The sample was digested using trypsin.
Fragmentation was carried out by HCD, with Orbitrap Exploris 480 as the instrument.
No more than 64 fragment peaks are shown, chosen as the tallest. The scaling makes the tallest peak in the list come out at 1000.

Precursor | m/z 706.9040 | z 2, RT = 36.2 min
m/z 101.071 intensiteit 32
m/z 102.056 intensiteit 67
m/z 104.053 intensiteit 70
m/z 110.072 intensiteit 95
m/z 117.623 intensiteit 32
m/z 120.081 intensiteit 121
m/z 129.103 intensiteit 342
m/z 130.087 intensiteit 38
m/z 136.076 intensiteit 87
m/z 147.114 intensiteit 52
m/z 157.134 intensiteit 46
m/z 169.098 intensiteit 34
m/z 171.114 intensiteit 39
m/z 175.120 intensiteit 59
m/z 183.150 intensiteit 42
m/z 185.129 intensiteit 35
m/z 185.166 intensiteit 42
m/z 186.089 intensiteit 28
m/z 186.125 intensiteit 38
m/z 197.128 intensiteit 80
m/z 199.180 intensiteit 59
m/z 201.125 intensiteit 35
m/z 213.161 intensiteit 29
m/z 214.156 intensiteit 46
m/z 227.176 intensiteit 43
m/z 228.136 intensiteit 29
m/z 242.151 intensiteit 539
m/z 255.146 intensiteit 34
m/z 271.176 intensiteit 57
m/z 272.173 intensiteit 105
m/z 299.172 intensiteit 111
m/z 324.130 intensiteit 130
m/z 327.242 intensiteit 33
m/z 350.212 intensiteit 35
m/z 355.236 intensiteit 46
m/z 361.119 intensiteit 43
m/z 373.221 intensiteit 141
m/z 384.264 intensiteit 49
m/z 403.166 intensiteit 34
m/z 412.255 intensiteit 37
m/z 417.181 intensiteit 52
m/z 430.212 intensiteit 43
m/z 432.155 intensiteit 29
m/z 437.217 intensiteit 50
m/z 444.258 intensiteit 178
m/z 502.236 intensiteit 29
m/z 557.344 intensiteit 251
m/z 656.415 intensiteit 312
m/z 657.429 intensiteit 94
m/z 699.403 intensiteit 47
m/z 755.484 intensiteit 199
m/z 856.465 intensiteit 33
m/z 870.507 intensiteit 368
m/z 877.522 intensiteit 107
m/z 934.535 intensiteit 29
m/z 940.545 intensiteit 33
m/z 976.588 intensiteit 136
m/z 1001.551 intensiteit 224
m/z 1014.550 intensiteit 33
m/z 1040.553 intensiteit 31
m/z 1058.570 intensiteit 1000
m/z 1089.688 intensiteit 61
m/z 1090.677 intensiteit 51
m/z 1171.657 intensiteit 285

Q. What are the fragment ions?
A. y1 +R at 175.120, y2 +P at 272.173, y3 +T at 373.221, y4 +A at 444.258, y5 +I at 557.344, y6 +V at 656.415, y7 +V at 755.484, y8 +D at 870.507, y9 +M at 1001.551, y10 +G at 1058.570, y11 +L at 1171.657, b3 +GAI at 242.151, b4 +L at 355.236, b5 +G at 412.255, b9 at 856.465, y2-NH3 at 255.146, y10-H2O at 1040.553, a2 at 101.071, a3 at 214.156, a4 at 327.242, a5 at 384.264, int AI-CO at 157.134, int LG at 171.114, int AI at 185.129, int VI-CO at 185.166, int IL-CO at 199.180, int VI at 213.161, int IL at 227.176, int GMDV at 403.166, int LGMD at 417.181, imm M at 104.053

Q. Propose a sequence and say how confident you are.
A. GAILGMDVVIATPR, firm

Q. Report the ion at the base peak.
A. m/z 1058.570 is assigned as y10, that is, the last 10 residues (GMDVVIATPR), charge 1+.